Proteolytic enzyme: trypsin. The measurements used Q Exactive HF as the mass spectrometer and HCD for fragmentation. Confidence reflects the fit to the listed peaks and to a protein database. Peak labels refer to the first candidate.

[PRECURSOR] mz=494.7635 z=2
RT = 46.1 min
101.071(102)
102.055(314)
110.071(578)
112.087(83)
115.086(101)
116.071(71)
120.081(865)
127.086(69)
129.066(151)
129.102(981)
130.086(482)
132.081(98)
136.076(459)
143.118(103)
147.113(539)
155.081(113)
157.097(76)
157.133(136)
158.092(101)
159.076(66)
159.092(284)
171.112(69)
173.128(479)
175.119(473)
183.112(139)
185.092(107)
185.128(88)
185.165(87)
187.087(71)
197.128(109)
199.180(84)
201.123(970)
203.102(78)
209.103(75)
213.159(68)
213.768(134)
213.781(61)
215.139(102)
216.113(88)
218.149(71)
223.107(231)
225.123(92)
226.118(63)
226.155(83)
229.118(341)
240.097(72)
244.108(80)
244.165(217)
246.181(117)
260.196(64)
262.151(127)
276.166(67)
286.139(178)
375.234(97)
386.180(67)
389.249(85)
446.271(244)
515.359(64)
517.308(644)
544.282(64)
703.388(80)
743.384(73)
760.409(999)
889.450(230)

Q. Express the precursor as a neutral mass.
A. By the relation M = (m/z − 1.00728) × 2, M is 987.512 Da.

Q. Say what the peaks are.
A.
102.055	Imm-E
112.087	Imm-R-17
158.092	y1-17
159.092	Imm-W
175.119	y1
201.123	a2
229.118	b2
262.151	y2
286.139	b3
375.234	y3
386.180	int(GWAA)
446.271	y4
517.308	y5
703.388	y6
743.384	y7-17
760.409	y7
889.450	y8

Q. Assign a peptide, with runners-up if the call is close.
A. VEGWAALSR
ID confidence: near certain

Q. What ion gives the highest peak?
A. m/z 760.409 is assigned as y7, that is, the last 7 residues (GWAALSR), charge 1+.

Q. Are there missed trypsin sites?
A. Missed cleavages: none.

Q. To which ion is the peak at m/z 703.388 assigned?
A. Peak m/z 703.388 -> y6: the last 6 residues (WAALSR), charge 1+.